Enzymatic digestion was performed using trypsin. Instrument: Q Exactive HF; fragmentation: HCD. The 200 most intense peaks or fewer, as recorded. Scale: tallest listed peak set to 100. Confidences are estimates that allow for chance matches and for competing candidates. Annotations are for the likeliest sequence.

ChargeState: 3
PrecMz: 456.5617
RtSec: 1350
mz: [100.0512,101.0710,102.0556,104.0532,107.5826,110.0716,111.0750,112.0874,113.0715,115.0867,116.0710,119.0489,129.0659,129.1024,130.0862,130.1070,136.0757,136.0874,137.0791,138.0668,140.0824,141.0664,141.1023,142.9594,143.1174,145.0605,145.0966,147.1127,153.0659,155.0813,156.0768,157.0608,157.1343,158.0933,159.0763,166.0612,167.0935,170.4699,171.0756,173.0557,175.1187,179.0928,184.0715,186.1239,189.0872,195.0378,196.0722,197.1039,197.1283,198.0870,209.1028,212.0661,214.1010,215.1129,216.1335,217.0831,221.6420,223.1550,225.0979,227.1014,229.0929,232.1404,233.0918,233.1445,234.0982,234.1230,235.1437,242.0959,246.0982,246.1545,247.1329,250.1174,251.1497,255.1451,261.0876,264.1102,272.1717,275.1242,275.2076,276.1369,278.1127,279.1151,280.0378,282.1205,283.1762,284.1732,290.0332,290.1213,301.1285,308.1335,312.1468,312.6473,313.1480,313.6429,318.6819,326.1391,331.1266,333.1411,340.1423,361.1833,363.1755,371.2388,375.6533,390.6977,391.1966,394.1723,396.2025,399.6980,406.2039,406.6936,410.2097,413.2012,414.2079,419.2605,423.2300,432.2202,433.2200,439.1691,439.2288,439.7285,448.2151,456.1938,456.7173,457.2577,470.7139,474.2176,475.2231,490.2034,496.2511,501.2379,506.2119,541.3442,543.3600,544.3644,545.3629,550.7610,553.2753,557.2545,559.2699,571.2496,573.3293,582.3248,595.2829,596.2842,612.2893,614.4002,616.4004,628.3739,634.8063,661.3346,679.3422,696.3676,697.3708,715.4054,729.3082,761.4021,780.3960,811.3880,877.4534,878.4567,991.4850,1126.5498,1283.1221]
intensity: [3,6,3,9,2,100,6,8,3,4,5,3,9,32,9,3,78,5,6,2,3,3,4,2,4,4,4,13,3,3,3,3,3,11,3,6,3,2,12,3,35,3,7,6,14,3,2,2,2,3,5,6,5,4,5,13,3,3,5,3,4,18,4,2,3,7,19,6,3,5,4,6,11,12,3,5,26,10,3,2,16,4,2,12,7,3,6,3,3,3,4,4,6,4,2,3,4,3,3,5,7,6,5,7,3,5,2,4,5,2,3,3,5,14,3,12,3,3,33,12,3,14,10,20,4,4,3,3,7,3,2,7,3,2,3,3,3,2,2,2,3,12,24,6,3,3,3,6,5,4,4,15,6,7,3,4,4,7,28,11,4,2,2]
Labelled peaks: imm(Y) = 136.08 | y1 = 175.12 | y7^2 = 439.23 | y7 = 877.45 | y5 = 595.28 | a2 = 235.14 | y7^2 isotope = 439.73 | y4 = 432.22 | y1-NH3 = 158.09 | y7 isotope = 878.46 | imm(R-NH3) = 112.09 | y6^2 = 390.70 | y8^2 = 496.25 | y5 isotope = 596.28 | imm(Y) isotope = 137.08 | y3 = 361.18 | y4-H2O = 414.21 | y10^2 = 634.81 | y8 = 991.49 | y6 = 780.40 | y6^2 isotope = 391.20 | imm(E) = 102.06 | y9^2 = 553.28 | y4 isotope = 433.22 | b5-NH3 = 571.25
Candidates: {"VYNNPK(cam)YAGER": 0.90}
Modifications: carbamidomethylation on K6 | Formula: C60H90N18O19 | Theoretical neutral mass: 1366.6630 Da | Intensity explained: 28% | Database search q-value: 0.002